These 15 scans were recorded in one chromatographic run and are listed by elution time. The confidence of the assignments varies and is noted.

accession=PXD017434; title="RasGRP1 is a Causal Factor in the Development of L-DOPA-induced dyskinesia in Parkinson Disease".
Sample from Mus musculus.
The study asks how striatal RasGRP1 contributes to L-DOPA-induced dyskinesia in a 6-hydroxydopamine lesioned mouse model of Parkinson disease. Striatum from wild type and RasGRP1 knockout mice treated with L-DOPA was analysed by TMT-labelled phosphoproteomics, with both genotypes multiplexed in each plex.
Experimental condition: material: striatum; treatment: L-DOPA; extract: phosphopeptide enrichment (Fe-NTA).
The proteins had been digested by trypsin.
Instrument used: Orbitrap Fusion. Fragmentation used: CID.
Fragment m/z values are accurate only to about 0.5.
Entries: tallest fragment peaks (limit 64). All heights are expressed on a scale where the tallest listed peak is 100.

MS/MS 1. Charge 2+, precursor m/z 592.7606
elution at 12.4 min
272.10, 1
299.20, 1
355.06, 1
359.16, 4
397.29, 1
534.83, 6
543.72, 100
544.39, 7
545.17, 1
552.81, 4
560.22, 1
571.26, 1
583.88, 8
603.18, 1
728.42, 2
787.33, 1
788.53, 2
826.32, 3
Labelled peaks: 272.10 = y2; 359.16 = y3; 826.32 = b5; 728.42 = b5-H3PO4; 543.72 = parent-H3PO4 2+; 583.88 = parent-H2O 2+
Sequence: [TMT6plex]-QGS[Phospho]EDSPR [0.90]
Calculated monoisotopic mass: 1183.5073 Da; Intensity explained: 80%

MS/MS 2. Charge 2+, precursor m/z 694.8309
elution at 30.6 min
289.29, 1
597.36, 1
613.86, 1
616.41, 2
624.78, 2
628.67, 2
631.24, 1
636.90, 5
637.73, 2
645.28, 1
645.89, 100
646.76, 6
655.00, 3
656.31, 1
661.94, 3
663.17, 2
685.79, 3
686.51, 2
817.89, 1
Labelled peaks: 645.89 = parent-H3PO4 2+; 685.79 = parent-H2O 2+
Sequence: [TMT6plex]-LRSSMS[Phospho]ENR [0.25] / [TMT6plex]-LRSS[Phospho]MSENR [0.15] / [TMT6plex]-LRS[Phospho]SMSENR [0.15] / something unlisted [0.45]

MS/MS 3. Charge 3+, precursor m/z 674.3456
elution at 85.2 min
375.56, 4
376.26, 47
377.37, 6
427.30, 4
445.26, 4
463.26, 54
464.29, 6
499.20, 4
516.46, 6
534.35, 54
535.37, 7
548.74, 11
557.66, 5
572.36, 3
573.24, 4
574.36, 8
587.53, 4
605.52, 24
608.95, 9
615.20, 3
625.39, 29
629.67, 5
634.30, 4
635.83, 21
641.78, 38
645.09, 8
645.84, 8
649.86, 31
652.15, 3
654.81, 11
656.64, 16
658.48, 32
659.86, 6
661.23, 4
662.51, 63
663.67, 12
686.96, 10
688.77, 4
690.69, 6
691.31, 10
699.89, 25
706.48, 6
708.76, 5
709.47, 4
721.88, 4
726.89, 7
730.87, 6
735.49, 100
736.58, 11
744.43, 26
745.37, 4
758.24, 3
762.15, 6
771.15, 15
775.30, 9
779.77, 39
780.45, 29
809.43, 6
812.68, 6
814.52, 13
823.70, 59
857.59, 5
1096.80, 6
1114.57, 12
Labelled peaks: 376.26 = y1; 463.26 = y2; 534.35 = y3; 605.52 = y4; 706.48 = y5; 662.51 = y11 2+; 1114.57 = b8; 658.48 = b10 2+; 744.43 = b12 2+; 779.77 = b13 2+; 823.70 = b14 2+; 548.74 = b8-H2O 2+; 659.86 = b11-H3PO4 2+; 699.89 = b11-H2O 2+; 735.49 = b12-H2O 2+; 730.87 = b13-H3PO4 2+; 771.15 = b13-H2O 2+; 814.52 = b14-H2O 2+; 641.78 = parent-H3PO4 3+; 377.37 = y1 isotope; 464.29 = y2 isotope; 535.37 = y3 isotope
Sequence: [TMT6plex]-LSTS[Phospho]SETVNSTAASK[TMT6plex] [0.25] / [TMT6plex]-LS[Phospho]TSSETVNSTAASK[TMT6plex] [0.25] / [TMT6plex]-LSTSS[Phospho]ETVNSTAASK[TMT6plex] [0.25] / [TMT6plex]-LST[Phospho]SSETVNSTAASK[TMT6plex] [0.15]

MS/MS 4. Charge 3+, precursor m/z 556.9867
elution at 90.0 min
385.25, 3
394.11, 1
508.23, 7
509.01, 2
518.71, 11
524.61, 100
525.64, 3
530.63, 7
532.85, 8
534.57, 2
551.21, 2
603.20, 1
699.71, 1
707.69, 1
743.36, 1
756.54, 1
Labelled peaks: 532.85 = y9-H2O 2+; 385.25 = b3-H3PO4 2+; 524.61 = parent-H3PO4 3+
Sequence: [TMT6plex]-K[TMT6plex]LS[Phospho]SIGIQER [0.45] / [TMT6plex]-K[TMT6plex]LSS[Phospho]IGIQER [0.15] / something unlisted [0.40]

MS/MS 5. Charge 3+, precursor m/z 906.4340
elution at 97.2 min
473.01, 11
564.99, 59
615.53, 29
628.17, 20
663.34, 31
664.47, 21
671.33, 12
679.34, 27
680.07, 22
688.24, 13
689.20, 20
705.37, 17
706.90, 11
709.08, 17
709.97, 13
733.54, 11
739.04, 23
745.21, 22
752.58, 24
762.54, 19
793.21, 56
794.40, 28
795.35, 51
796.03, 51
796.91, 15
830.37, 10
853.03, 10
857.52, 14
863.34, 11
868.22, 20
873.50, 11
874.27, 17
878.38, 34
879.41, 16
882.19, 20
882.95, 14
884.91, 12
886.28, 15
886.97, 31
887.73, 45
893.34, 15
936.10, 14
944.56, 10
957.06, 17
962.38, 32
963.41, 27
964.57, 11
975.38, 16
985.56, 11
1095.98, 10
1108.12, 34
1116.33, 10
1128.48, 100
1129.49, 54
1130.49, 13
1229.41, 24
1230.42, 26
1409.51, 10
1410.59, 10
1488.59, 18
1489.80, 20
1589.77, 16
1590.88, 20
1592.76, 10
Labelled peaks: 793.21 = y7; 1128.48 = y10; 564.99 = y10 2+; 1229.41 = y11; 878.38 = y17 2+; 663.34 = b5; 962.38 = b8; 1116.33 = b10; 688.24 = b13 2+; 1488.59 = b14; 745.21 = b14 2+; 1589.77 = b15; 795.35 = b15 2+; 752.58 = y15-H3PO4 2+; 863.34 = b17-H2O 2+; 679.34 = b13-H2O 2+ or y6-NH3; 794.40 = y7 isotope; 1129.49 = y10 isotope
Sequence: [TMT6plex]-SGTSTPTTPGSTAITPGT[Phospho]PPSYSSR [0.85] / something unlisted [0.15]
Calculated monoisotopic mass: 2716.2796 Da; Intensity explained: 43%

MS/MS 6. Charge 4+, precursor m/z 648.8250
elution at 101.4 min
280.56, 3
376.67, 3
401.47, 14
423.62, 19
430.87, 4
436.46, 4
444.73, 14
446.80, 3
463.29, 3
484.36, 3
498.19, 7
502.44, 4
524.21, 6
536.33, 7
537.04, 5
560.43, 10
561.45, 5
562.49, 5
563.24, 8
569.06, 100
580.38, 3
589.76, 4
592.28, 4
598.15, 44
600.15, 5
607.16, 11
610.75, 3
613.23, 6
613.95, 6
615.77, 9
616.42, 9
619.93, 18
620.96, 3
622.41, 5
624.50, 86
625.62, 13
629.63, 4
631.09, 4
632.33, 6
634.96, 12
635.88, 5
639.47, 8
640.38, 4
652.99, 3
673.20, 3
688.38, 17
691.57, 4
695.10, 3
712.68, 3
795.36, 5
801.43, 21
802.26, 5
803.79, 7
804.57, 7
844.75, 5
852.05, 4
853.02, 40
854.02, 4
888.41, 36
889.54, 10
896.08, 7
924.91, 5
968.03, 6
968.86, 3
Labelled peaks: 463.29 = y2; 560.43 = y3; 634.96 = y7 2+; 853.02 = y11 2+; 569.06 = y11 3+; 598.15 = y12 3+; 688.38 = b4; 801.43 = b5; 401.47 = b5 2+; 888.41 = b6; 444.73 = b6 2+; 968.03 = b14-H3PO4 2+; 624.50 = parent-H3PO4 4+; 802.26 = b5 isotope; 889.54 = b6 isotope
Sequence: [TMT6plex]-TEEVLSPDGS[Phospho]PSK[TMT6plex]S[Phospho]PSK[TMT6plex] [0.70] / [TMT6plex]-TEEVLSPDGS[Phospho]PS[Phospho]K[TMT6plex]SPSK[TMT6plex] [0.20] / [TMT6plex]-TEEVLSPDGSPS[Phospho]K[TMT6plex]S[Phospho]PSK[TMT6plex] [0.05]

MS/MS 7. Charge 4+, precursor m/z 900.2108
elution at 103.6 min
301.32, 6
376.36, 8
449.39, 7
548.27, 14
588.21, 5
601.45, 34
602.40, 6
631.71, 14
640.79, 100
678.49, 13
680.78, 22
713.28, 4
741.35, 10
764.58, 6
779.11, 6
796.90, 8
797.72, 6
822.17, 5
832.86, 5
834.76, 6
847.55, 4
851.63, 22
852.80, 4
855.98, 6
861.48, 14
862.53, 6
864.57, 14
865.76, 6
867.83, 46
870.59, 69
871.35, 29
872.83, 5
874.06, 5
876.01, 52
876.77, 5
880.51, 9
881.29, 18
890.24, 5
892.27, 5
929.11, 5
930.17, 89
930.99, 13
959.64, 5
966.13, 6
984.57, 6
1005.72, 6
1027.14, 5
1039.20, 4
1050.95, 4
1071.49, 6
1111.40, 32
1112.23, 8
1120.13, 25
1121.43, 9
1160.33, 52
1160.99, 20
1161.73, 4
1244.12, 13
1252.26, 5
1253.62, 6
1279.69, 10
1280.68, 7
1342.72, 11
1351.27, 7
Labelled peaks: 376.36 = y1; 601.45 = y3; 449.39 = y6 2+; 548.27 = y8 2+; 870.59 = y14 2+; 678.49 = b9 2+; 930.17 = b14 2+; 880.51 = y6-NH3; 861.48 = y14-H2O 2+; 796.90 = b12-H3PO4 2+; 881.29 = b14-H3PO4 2+; 1111.40 = b18-H2O 2+; 631.71 = y9 2+ or y10-H3PO4 2+; 680.78 = y10 2+ or y11-H3PO4 2+; 876.01 = parent-H3PO4 4+; 602.40 = y3 isotope
Sequence: [TMT6plex]-AAEEK[TMT6plex]EPAAPAS[Phospho]PAPSPVPS[Phospho]PTPAQPQK[TMT6plex] [0.50] / [TMT6plex]-AAEEK[TMT6plex]EPAAPAS[Phospho]PAPS[Phospho]PVPSPTPAQPQK[TMT6plex] [0.30] / [TMT6plex]-AAEEK[TMT6plex]EPAAPAS[Phospho]PAPSPVPSPT[Phospho]PAQPQK[TMT6plex] [0.05]

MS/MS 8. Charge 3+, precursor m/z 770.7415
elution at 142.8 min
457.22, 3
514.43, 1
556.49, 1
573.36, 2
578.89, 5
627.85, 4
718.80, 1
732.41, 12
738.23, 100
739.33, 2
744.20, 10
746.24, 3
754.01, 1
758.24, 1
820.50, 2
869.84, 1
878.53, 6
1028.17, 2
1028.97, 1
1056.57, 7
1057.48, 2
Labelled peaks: 1056.57 = y9; 878.53 = y13 2+; 732.41 = b9 2+; 457.22 = b3-H3PO4; 578.89 = b7-H3PO4 2+; 738.23 = parent-H3PO4 3+; 1057.48 = y9 isotope
Sequence: [TMT6plex]-SAS[Phospho]VNK[TMT6plex]EPIC[Carbamidomethyl]LPGIMR [0.55] / [TMT6plex]-S[Phospho]ASVNK[TMT6plex]EPIC[Carbamidomethyl]LPGIMR [0.35]

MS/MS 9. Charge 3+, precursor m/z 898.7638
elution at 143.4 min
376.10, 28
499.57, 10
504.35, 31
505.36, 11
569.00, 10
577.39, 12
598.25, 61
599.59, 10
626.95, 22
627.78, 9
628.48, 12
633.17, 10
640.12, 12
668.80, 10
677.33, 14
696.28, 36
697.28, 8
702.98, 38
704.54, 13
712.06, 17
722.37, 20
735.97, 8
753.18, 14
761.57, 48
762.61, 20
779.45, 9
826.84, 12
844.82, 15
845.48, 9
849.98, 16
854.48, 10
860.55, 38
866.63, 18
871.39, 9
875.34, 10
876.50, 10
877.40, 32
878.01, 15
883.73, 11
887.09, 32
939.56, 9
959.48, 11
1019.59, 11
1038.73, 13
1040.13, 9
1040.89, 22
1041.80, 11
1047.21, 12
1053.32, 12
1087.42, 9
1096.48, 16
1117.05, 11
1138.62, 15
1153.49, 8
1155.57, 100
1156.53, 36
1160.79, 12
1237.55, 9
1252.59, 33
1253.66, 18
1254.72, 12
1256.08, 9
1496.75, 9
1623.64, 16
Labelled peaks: 376.10 = y1; 504.35 = y2; 633.17 = y3; 877.40 = y5; 1155.57 = y7; 696.28 = b4; 1096.48 = b8; 1153.49 = b9; 1252.59 = b10; 626.95 = b10 2+; 677.33 = b11 2+; 1237.55 = y8-NH3; 598.25 = b4-H3PO4; 628.48 = b11-H3PO4 2+; 712.06 = b12-H2O 2+; 761.57 = b13-H2O 2+; 860.55 = b15-H3PO4 2+; 1047.21 = b18-H3PO4 2+; 505.36 = y2 isotope; 697.28 = b4 isotope; 1156.53 = y7 isotope; 1253.66 = b10 isotope
Sequence: [TMT6plex]-SLS[Phospho]VPTDSGVTSVDYDEEQK[TMT6plex] [0.60] / [TMT6plex]-S[Phospho]LSVPTDSGVTSVDYDEEQK[TMT6plex] [0.40]

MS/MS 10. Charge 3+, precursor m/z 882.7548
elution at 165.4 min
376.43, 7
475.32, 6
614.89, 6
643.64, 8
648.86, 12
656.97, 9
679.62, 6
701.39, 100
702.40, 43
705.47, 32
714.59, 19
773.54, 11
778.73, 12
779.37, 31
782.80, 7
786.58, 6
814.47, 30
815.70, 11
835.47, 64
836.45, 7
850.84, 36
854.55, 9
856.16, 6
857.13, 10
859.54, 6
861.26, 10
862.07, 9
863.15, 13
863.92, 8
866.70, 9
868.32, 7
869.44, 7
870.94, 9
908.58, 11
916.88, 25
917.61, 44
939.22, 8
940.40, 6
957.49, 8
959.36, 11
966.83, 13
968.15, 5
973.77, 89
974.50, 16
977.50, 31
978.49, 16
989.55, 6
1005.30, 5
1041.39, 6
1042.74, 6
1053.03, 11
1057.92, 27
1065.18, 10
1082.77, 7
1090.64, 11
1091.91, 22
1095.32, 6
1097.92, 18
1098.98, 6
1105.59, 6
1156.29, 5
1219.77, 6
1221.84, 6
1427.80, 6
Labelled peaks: 475.32 = y4; 701.39 = y6; 814.47 = y7; 977.50 = y8; 1090.64 = y9; 1219.77 = y10; 1427.80 = b11; 714.59 = b11 2+; 778.73 = b12 2+; 835.47 = b13 2+; 916.88 = b14 2+; 973.77 = b15 2+; 648.86 = b10-H2O 2+; 705.47 = b11-H2O 2+; 786.58 = b13-H3PO4 2+; 702.40 = y6 isotope; 978.49 = y8 isotope
Sequence: [TMT6plex]-QNS[Phospho]ATESAESIEIYIPEAQTR [0.50] / [TMT6plex]-QNSAT[Phospho]ESAESIEIYIPEAQTR [0.25] / [TMT6plex]-QNSATES[Phospho]AESIEIYIPEAQTR [0.10] / something unlisted [0.15]

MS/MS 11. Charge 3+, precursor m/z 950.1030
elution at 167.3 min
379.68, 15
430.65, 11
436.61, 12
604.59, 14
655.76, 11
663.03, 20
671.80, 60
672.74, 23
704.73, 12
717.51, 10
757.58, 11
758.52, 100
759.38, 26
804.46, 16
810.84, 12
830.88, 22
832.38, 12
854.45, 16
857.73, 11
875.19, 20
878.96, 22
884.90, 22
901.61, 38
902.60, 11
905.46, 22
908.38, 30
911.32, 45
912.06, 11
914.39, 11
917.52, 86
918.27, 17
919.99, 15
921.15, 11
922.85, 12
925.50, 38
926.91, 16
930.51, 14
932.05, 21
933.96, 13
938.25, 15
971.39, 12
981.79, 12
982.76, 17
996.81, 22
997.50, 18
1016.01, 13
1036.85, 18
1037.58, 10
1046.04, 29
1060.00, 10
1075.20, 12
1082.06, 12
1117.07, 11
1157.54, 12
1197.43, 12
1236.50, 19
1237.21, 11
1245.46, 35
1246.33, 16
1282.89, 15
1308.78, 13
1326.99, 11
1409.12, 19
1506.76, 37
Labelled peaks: 758.52 = y5; 379.68 = y5 2+; 1245.46 = y10; 671.80 = y11 2+; 804.46 = b6; 875.19 = b7; 830.88 = b14 2+; 1046.04 = b18 2+; 1237.21 = b22 2+; 854.45 = y6-NH3; 704.73 = b12-H3PO4 2+; 832.38 = b15-H3PO4 2+; 996.81 = b18-H3PO4 2+; 1036.85 = b18-H2O 2+; 917.52 = parent-H3PO4 3+; 759.38 = y5 isotope; 1246.33 = y10 isotope
Sequence: [TMT6plex]-SDDGLSAAS[Phospho]S[Phospho]PEPGTSELPGDLK[TMT6plex] [0.80] / [TMT6plex]-SDDGLS[Phospho]AASS[Phospho]PEPGTSELPGDLK[TMT6plex] [0.05] / something unlisted [0.15]

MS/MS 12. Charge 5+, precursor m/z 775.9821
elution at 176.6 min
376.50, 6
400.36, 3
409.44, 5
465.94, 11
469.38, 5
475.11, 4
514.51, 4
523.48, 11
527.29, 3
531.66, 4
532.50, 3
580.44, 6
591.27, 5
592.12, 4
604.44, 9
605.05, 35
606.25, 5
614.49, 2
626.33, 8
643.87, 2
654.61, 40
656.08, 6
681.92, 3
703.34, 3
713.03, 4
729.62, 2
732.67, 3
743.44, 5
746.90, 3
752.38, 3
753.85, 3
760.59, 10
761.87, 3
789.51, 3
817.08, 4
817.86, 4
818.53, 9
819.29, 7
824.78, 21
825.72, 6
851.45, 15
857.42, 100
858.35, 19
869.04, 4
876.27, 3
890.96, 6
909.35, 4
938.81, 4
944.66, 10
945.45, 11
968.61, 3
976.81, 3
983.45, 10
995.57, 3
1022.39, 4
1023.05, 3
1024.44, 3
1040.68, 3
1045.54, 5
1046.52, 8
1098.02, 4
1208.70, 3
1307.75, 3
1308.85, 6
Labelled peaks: 376.50 = y1; 523.48 = y2; 580.44 = y3; 857.42 = y19 3+; 944.66 = y21 3+; 760.59 = b5; 465.94 = b7 2+; 1045.54 = b8; 1208.70 = b9; 605.05 = b9 2+; 1307.75 = b10; 654.61 = b10 2+; 614.49 = b4-H2O; 604.44 = a4; 824.78 = y19-H3PO4 3+ or y18 3+
Sequence: [TMT6plex]-TEATQGLDYVPSAGTIS[Phospho]PTSS[Phospho]LEEDK[TMT6plex]GFK[TMT6plex] [0.35] / [TMT6plex]-TEATQGLDYVPSAGTIS[Phospho]PTS[Phospho]SLEEDK[TMT6plex]GFK[TMT6plex] [0.15] / [TMT6plex]-TEATQGLDYVPS[Phospho]AGTIS[Phospho]PTSSLEEDK[TMT6plex]GFK[TMT6plex] [0.10] / [TMT6plex]-TEATQGLDYVPS[Phospho]AGTISPTSS[Phospho]LEEDK[TMT6plex]GFK[TMT6plex] [0.10] / something unlisted [0.30]

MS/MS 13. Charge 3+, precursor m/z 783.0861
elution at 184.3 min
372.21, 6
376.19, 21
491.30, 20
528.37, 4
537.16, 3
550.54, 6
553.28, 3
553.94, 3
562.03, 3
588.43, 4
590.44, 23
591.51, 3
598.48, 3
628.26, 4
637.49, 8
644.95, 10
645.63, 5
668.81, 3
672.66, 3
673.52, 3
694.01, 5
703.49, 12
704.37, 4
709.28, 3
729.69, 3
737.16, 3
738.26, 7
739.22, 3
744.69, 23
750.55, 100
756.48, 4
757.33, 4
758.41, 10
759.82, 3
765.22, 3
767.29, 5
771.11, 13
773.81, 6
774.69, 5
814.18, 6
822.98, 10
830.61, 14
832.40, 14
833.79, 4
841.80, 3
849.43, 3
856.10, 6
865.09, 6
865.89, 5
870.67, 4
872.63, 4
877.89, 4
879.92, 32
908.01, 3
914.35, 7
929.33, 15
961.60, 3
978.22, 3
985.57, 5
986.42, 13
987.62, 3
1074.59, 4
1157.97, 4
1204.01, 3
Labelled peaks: 376.19 = y1; 491.30 = y2; 590.44 = y3; 703.49 = y4; 832.40 = y5; 961.60 = y6; 1074.59 = y7; 637.49 = b7 2+; 694.01 = b8 2+; 758.41 = b9 2+; 822.98 = b10 2+; 929.33 = b12 2+; 986.42 = b13 2+; 372.21 = b3-H3PO4 2+; 588.43 = b7-H3PO4 2+; 644.95 = b8-H3PO4 2+; 830.61 = b11-H3PO4 2+; 879.92 = b11 2+ or b12-H3PO4 2+; 750.55 = parent-H3PO4 3+; 591.51 = y3 isotope; 704.37 = y4 isotope
Sequence: [TMT6plex]-SK[TMT6plex]S[Phospho]MTAELEELVDK[TMT6plex] [0.50] / [TMT6plex]-S[Phospho]K[TMT6plex]SMTAELEELVDK[TMT6plex] [0.40] / [TMT6plex]-SK[TMT6plex]SMT[Phospho]AELEELVDK[TMT6plex] [0.05]

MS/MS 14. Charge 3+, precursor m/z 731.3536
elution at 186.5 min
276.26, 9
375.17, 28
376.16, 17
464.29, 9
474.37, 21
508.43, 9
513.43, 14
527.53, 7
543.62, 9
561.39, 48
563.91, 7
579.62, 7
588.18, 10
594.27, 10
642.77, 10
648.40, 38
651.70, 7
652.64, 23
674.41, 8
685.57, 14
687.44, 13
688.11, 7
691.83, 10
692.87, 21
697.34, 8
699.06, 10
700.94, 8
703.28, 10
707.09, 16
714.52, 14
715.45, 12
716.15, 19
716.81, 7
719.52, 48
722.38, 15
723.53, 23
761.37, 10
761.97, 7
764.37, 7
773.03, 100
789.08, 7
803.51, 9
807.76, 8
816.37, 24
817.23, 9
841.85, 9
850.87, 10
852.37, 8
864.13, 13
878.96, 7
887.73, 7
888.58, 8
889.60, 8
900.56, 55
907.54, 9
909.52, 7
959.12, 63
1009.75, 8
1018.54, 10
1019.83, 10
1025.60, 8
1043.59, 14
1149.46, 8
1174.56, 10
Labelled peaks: 276.26 = y2; 375.17 = y3; 474.37 = y4; 561.39 = y5; 648.40 = y6; 761.37 = y7; 1018.54 = y9; 1043.59 = b8; 1174.56 = b9; 652.64 = b10 2+; 773.03 = b12 2+; 816.37 = b13 2+; 909.52 = b15 2+; 959.12 = b16 2+; 1009.75 = b17 2+; 900.56 = b15-H2O 2+; 699.06 = parent-H3PO4 3+
Sequence: [TMT6plex]-SSSSQGS[Phospho]LMEQISSVVTR [0.25] / [TMT6plex]-SSS[Phospho]SQGSLMEQISSVVTR [0.20] / [TMT6plex]-SSSS[Phospho]QGSLMEQISSVVTR [0.20] / [TMT6plex]-SS[Phospho]SSQGSLMEQISSVVTR [0.20]

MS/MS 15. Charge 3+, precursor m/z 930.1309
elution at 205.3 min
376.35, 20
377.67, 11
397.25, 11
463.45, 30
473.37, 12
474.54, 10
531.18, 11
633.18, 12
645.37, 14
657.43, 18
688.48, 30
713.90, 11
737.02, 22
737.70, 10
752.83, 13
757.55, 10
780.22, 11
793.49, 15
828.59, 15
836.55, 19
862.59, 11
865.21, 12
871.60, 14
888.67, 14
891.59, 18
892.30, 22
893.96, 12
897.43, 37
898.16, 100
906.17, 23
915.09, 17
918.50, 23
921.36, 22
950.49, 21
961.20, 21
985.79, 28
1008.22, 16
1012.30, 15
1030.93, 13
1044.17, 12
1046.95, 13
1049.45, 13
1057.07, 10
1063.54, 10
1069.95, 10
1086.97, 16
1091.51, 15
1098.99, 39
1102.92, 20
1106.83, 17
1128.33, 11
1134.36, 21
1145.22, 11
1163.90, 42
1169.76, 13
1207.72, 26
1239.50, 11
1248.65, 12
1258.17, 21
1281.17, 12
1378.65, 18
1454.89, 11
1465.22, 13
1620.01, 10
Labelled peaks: 376.35 = y1; 463.45 = y2; 1169.76 = y8; 757.55 = b5; 1248.65 = b9; 1163.90 = b18 2+; 688.48 = y4-NH3; 657.43 = y10-H3PO4 2+; 737.02 = b11-H2O 2+; 897.43 = parent-H3PO4 3+
Sequence: [TMT6plex]-GPLFLC[Carbamidomethyl]EDSELES[Phospho]PLSELSK[TMT6plex] [0.80] / [TMT6plex]-GPLFLC[Carbamidomethyl]EDSELESPLS[Phospho]ELSK[TMT6plex] [0.10]